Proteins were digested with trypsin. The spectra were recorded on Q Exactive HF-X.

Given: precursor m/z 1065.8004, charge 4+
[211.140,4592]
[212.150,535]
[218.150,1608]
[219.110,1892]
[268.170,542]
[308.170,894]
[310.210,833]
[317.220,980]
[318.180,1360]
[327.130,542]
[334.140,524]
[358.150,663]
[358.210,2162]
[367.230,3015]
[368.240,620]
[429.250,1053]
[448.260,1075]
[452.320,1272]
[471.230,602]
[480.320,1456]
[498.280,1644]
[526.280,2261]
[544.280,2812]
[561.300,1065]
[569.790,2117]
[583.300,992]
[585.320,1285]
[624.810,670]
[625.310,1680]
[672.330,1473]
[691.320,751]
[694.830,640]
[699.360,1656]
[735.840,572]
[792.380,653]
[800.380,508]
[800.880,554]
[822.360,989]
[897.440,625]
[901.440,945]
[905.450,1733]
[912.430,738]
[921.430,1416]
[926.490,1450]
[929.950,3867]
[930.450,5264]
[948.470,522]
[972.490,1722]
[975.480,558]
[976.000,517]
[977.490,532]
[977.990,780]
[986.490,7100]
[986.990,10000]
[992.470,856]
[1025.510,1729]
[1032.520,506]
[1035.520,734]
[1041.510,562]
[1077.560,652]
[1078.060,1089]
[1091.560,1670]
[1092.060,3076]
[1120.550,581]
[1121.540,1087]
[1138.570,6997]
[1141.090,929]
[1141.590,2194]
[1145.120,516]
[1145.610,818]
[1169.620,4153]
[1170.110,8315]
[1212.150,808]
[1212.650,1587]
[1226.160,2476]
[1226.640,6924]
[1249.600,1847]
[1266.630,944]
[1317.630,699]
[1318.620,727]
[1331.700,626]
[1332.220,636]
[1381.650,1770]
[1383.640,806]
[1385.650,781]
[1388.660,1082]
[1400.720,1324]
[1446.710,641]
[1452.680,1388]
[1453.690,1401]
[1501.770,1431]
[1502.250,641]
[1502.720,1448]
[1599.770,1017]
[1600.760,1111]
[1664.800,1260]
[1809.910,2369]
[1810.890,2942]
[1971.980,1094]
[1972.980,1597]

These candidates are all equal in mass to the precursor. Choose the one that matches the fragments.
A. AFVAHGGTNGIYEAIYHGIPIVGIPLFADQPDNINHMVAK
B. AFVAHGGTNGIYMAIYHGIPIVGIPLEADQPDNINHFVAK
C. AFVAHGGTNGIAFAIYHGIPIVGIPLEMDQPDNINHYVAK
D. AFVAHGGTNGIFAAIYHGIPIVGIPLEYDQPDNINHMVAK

It is A, AFVAHGGTNGIYEAIYHGIPIVGIPLFADQPDNINHMVAK. Ion matches (b and y): 38 for A, 11 for B, 10 for C and 20 for D.

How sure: high
Marked peaks: 218.15 (y2); 219.11 (b2); 308.17 (int VAH); 317.22 (y3); 318.18 (b3); 327.13 (int PDN); 334.14 (int FAD); 358.15 (int YHG); 429.25 (int PLFA); 448.26 (y4); 480.32 (int PIVGI); 498.28 (a5); 526.28 (b5); 544.28 (int PLFAD); 569.79 (y10++); 583.30 (b6); 585.32 (y5); 624.81 (y11-H2O++); 625.31 (y11-NH3++); 691.32 (y12++); 694.83 (b14++); 699.36 (y6); 800.38 (y14++); 800.88 (y14++ M+1); 901.44 (b17++); 905.45 (y16++); 912.43 (b10); 921.43 (b18-NH3++); 926.49 (y8); 929.95 (b18++); 930.45 (b18++ M+1); 977.49 (b19-H2O++); 977.99 (b19-NH3++); 986.49 (b19++); 986.99 (b19++ M+1); 1025.51 (b11); 1041.51 (y9); 1091.56 (b21++); 1092.06 (b21++ M+1); 1120.55 (y10-H2O); 1121.54 (y10-NH3); 1138.57 (y10); 1141.09 (b22++); 1141.59 (b22++ M+1); 1145.12 (y21++); 1169.62 (b23++); 1226.16 (b24++); 1226.64 (y34+++); 1249.60 (y11-NH3); 1266.63 (y11); 1317.63 (b13); 1381.65 (y12); 1388.66 (b14); 1452.68 (y13); 1453.69 (y13 M+1); 1501.77 (b15); 1599.77 (y14); 1600.76 (y14 M+1); 1664.80 (b16); 1809.91 (y16); 1971.98 (b19); 1972.98 (b19 M+1)